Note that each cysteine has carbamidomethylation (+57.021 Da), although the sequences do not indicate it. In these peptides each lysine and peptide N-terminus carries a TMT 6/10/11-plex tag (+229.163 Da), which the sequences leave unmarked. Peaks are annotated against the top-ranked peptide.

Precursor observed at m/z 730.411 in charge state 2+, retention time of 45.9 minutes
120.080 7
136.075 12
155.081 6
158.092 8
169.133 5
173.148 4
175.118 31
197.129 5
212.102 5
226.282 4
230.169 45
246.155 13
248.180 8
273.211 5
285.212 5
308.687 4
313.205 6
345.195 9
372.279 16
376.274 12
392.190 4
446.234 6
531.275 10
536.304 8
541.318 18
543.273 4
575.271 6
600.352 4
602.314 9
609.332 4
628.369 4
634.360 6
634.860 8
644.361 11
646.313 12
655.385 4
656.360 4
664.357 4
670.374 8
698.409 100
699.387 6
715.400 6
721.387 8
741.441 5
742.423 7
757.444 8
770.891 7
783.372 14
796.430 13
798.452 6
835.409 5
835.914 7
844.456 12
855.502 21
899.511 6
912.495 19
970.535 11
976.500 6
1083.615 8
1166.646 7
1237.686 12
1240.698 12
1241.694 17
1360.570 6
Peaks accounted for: y1 at 175.12, y6 at 655.39, y7 at 742.42, y8 at 855.50, y9 at 970.54, y10 at 1083.62, b7 at 976.50, y1-NH3 at 158.09, b3-CH4SO at 541.32, b6-CH4SO at 798.45, b6-H2O at 844.46, b7-CH4SO at 912.50, prec-CH4SO^2+ at 698.41, tag ion at 230.17
Sequence: M(ox)IDLSGNPVLR (99%)
Molecular formula: C60[13C]4H111N16[15N]O19S
Matched intensity: 44%
Backbone bonds with an ion: 7 of 10
Protein match: CDP-diacylglycerol--inositol 3-phosphatidyltransferase (CDIPT, O14735)
Position in protein: 122-132
Taxon: Homo sapiens
Order not fixed by the main ion series: G6-N7, P8-L10

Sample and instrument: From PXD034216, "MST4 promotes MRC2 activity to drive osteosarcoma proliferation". This one is from Homo sapiens. Sample details: strain: SaOS-2; material: osteosarcoma cells; tmt mix: MST4 overexpression and empty vector control, three replicates each. The peptides come from proteins digested with trypsin. Acquired on Orbitrap Fusion with HCD.